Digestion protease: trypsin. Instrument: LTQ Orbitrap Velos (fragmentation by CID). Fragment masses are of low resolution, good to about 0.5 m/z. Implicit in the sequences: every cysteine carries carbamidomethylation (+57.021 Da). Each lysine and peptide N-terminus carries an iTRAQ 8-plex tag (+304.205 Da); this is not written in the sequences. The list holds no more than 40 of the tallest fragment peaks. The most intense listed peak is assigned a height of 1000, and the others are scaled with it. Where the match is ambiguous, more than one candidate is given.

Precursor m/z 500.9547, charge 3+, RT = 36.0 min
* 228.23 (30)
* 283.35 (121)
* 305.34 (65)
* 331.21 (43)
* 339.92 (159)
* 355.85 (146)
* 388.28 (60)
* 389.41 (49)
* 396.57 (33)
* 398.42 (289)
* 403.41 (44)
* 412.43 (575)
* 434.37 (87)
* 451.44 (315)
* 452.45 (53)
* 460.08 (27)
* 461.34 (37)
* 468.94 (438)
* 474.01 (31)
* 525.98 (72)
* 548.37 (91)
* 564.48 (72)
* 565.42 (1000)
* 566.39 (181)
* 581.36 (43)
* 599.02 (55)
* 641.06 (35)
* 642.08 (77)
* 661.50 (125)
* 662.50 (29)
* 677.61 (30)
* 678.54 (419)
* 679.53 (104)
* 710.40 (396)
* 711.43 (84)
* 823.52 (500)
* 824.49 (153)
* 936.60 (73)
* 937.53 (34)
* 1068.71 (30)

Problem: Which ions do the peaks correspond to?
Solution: 451.44 [y(1)]; 565.42 [y(2)]; 283.35 [y(2)^2]; 678.54 [y(3)]; 339.92 [y(3)^2]; 396.57 [y(4)^2]; 434.37 [b(1)]; 581.36 [b(2)]; 710.40 [b(3)]; 355.85 [b(3)^2]; 823.52 [b(4)]; 412.43 [b(4)^2]; 936.60 [b(5)]; 468.94 [b(5)^2]; 548.37 [y(2)-NH3]; 661.50 [y(3)-NH3]; 403.41 [b(4)-H2O^2]; 452.45 [y(1) M+1]; 566.39 [y(2) M+1]; 662.50 [y(3)-NH3 M+1]; 679.53 [y(3) M+1]; 711.43 [b(3) M+1]; 824.49 [b(4) M+1]; 937.53 [b(5) M+1]

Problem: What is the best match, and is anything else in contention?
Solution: EM(+15.99)EILNK - 0.99

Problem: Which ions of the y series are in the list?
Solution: y1, y2, y3 and y4.

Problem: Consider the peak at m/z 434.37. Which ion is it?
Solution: For m/z 434.37, the assignment is b(1): the first residue (E), charge 1+.

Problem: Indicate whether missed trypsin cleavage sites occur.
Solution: None were missed.